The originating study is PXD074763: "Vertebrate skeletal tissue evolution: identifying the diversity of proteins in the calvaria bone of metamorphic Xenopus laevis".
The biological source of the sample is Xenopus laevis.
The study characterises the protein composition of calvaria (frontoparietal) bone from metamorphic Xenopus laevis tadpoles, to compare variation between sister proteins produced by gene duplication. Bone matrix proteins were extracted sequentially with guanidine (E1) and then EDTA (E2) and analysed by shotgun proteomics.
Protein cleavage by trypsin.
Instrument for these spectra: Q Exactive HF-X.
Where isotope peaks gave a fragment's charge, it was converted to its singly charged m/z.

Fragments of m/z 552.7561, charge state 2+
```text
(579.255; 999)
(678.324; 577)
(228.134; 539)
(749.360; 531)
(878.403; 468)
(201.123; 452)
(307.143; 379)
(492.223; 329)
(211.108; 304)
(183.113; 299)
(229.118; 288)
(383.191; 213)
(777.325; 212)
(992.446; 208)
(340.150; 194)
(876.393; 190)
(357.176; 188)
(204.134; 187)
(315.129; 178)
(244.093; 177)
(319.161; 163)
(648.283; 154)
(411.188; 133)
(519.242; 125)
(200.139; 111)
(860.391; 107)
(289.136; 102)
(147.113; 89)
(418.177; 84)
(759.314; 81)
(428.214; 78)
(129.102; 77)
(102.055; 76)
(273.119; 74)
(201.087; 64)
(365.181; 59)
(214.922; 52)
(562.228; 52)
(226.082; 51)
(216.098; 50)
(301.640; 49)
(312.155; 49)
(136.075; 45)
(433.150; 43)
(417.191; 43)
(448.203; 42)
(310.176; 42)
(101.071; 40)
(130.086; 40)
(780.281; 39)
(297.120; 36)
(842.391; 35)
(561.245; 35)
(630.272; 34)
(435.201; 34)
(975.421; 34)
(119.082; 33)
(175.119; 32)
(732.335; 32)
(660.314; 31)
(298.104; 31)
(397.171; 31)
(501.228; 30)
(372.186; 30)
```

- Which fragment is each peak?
  102.055 is a1, 129.102 is y1-H2O, 130.086 is y1-NH3, 147.113 is y1, 201.123 is a2, 204.134 is y2, 211.108 is b2-H2O, 229.118 is b2, 310.176 is b3-H2O, 319.161 is y3, 448.203 is y4, 501.228 is y5-H2O, 519.242 is y5, 630.272 is y6-H2O, 648.283 is y6, 759.314 is y7-H2O, 777.325 is y7, 876.393 is y8

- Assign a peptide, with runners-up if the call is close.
  EVVEEAEN[+0.9840]GK
Confidence in the match: 0.99

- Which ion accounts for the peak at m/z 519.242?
  The peak at m/z 519.242 is y5: the last 5 residues (AENGK), charge 1+.

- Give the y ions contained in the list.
  y1, y2, y3, y4, y5, y6, y7 and y8.

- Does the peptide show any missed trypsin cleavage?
  None.